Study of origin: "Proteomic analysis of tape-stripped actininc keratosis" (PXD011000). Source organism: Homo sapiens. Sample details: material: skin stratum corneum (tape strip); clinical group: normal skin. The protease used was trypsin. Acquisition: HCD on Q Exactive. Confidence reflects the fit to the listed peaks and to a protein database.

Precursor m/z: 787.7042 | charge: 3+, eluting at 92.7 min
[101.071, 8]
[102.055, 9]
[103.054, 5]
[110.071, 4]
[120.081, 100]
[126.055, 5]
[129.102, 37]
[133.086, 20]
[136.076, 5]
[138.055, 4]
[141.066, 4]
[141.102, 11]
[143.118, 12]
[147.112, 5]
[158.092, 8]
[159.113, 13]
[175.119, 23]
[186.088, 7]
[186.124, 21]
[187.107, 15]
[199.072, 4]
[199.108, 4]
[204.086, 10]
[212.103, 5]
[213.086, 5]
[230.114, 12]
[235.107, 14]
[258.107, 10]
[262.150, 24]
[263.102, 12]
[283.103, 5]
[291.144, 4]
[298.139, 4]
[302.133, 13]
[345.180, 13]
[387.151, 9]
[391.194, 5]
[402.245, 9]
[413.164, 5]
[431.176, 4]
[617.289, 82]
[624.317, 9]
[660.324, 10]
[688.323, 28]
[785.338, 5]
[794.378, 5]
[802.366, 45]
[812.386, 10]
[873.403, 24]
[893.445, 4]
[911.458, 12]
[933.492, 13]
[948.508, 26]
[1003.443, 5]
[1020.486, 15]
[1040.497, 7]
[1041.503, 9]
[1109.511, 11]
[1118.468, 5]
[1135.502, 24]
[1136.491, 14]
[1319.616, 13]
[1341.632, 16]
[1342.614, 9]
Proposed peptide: (cam)-KFYQTSVESVDFANAPEESR
Match probability: 0.70
Assigned peaks: 175.119 is y_1 | 262.150 is y_2 | 391.194 is y_3 | 617.289 is y_5 | 688.323 is y_6 | 802.366 is y_7 | 873.403 is y_8 | 1020.486 is y_9 | 1135.502 is y_10 | 186.124 is b_1 | 624.317 is b_4 | 812.386 is b_6 | 911.458 is b_7 | 1040.497 is b_8 | 1341.632 is b_11 | 158.092 is y_1-NH3 | 785.338 is y_7-NH3 | 1003.443 is y_9-NH3 | 1118.468 is y_10-NH3 | 794.378 is b_6-H2O | 893.445 is b_7-H2O | 1109.511 is b_9-H2O | 159.113 is int SV-CO | 186.088 is int AN | 187.107 is int SV | 212.103 is int QT-H2O | 230.114 is int QT | 235.107 is int DF-CO | 263.102 is int DF | 298.139 is int APE | 302.133 is int SVD | 431.176 is int ESVD | 101.071 is immonium Q | 102.055 is immonium E | 120.081 is immonium F | 136.076 is immonium Y | 1041.503 is b_8 13C